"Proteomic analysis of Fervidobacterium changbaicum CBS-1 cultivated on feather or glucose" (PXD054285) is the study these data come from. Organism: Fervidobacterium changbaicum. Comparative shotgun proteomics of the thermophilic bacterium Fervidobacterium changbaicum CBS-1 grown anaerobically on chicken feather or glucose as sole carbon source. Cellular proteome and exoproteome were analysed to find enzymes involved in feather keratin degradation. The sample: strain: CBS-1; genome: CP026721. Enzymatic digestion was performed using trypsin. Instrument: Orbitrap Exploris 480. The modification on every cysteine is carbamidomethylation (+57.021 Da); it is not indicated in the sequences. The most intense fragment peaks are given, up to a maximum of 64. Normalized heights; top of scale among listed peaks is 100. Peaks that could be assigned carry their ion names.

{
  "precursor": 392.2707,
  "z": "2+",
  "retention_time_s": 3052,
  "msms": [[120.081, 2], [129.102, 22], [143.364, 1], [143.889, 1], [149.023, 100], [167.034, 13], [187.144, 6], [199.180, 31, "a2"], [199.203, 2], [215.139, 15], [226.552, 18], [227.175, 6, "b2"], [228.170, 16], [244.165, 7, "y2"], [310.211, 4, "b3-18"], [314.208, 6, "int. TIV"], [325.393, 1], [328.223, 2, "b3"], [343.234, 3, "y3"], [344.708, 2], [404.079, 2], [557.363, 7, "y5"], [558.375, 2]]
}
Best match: LITIVKP
Probability: 0.60